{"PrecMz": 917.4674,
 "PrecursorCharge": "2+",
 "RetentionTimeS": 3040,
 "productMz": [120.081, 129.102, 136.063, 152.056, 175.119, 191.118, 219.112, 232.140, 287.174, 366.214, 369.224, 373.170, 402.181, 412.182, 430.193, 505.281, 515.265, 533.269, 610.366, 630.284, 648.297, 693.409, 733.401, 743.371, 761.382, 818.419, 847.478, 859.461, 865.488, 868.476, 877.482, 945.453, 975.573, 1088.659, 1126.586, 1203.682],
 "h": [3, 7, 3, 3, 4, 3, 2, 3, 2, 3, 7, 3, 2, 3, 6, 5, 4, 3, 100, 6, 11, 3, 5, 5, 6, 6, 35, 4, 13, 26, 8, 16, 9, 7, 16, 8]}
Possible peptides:
- AFGSGIDIKPGT[Phospho]PPIAGR 99%
Monoisotopic mass: 1832.9186 Da
Precursor error: +0.9 ppm
Matched intensity: 79%
Source protein: Protein PRRC2C (PRRC2C, Q9Y520)
Taxon: Homo sapiens
Observed mass: 1832.920 Da
Marked peaks:
y1 +R	175.119
y2 +G	232.140
y6	610.366
y9 +PGT[Phospho]	945.453
b2 +AF	219.112
b6	533.269
b7 +D	648.297
b8 +I	761.382
y7-H3PO4	693.409
y9-H3PO4	847.478
y10-H3PO4	975.573
y11-H3PO4	1088.659
y12-H3PO4	1203.682
b5-H2O	402.181
b6-H2O	515.265
b7-H2O	630.284
b8-H2O	743.371
b12-H3PO4	1126.586
a2	191.118
parent-H3PO4²⁺	868.476
internal-SGID	373.170
imm F	120.081

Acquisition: The sample was sourced from Homo sapiens. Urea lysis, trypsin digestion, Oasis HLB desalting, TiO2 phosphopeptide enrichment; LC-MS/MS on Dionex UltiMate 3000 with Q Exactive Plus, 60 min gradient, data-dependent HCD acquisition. The sample: material: cancer cell line. The peptides result from digestion with trypsin. Instrument for these spectra: Q Exactive Plus.